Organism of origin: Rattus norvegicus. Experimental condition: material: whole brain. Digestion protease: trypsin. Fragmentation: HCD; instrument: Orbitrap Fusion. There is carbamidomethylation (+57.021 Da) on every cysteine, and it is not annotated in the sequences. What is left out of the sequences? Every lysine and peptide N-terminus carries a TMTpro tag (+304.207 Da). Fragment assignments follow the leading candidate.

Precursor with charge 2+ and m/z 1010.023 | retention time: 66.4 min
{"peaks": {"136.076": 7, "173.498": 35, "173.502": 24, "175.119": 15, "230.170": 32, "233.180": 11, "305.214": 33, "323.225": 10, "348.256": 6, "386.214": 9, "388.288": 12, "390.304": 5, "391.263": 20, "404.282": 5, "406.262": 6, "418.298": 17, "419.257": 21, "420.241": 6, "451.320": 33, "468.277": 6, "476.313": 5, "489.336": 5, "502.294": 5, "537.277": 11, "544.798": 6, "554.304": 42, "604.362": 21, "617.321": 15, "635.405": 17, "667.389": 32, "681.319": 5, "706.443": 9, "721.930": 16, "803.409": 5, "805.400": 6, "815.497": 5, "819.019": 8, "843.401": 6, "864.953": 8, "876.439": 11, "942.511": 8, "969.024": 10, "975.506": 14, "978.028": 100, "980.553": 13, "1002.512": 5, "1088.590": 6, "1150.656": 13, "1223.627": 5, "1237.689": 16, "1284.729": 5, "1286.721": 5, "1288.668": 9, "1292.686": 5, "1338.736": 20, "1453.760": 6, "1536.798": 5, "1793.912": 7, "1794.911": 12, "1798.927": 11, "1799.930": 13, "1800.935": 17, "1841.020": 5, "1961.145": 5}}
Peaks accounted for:
y_1 +R	175.119
y_4 +GPG	386.214
y_6 +PA	554.304
y_7 +I	667.389
y_10 +LAE	980.553
y_12 +AV	1150.656
y_13 +S	1237.689
y_14 +T	1338.736
y_15 +D	1453.760
b_1 +N	419.257
b_3 +M(+15.99)D	681.319
b_9	1223.627
y_6-NH3	537.277
y_16-CH4SO	1536.798
b_2-CH4SO	502.294
b_3-CH4SO	617.321
b_5-CH4SO	805.400
b_6-CH4SO	876.439
b_7-CH4SO	975.506
b_8-CH4SO	1088.590
b_10-CH4SO	1288.668
a_1	391.263
p-CH4SO(2+)	978.028
whole tag	305.214
Sequence: NM(+15.99)DTSAVLAEIPAGPGR [probable, 90%]
Modified residues: oxidation on M2
Matched intensity: 50%
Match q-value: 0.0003
Species: Rattus norvegicus